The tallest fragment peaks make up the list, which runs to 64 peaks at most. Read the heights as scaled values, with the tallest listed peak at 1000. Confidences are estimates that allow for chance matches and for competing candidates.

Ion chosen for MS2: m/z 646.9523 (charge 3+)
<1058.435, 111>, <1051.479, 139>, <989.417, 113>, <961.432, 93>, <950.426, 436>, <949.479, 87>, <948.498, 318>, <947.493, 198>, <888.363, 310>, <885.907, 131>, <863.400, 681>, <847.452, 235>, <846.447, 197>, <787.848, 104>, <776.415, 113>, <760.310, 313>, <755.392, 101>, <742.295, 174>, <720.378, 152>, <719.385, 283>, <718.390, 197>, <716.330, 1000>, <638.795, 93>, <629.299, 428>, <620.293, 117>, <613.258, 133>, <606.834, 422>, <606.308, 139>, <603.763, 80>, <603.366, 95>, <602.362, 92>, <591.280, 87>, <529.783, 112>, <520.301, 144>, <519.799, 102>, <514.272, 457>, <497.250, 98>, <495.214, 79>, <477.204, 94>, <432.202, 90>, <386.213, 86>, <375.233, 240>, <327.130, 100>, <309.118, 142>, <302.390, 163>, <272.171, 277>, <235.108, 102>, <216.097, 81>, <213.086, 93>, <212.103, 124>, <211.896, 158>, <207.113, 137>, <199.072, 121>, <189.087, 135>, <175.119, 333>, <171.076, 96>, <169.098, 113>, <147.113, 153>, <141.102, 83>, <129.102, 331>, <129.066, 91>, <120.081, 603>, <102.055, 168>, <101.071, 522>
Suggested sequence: EERESEQTSFSDQNPR
Probability correct: 99%
Modifications: none
Calculated monoisotopic mass: 1937.8351 Da
Error: -0.0 ppm
Fragment assignments: 716.330 y6; 863.400 y7; 120.081 imm. F; 101.071 imm. Q; 514.272 y4; 950.426 y8; 629.299 y5; 175.119 y1; 760.310 b6; 888.363 b7; 272.171 y2; 742.295 b6-H2O; 102.055 a1; 1051.479 y9; 207.113 int(SF-CO); 189.087 int(TS); 613.258 b5-H2O; 212.103 int(NP); 989.417 b8; 1058.435 b9-H2O; 235.108 int(SF); 497.250 y4-NH3; 171.076 int(TS-H2O); 961.432 a8; 432.202 y7++; 386.213 y3; 495.214 b8++

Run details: Species in the dataset: Mus musculus and Rattus norvegicus. Sample conditions: material: brain membrane fraction; treatment: none (input membranes); method: Q Exactive HF-X, HCD top25. Digestion of the proteins employed trypsin. Spectra were acquired by HCD fragmentation.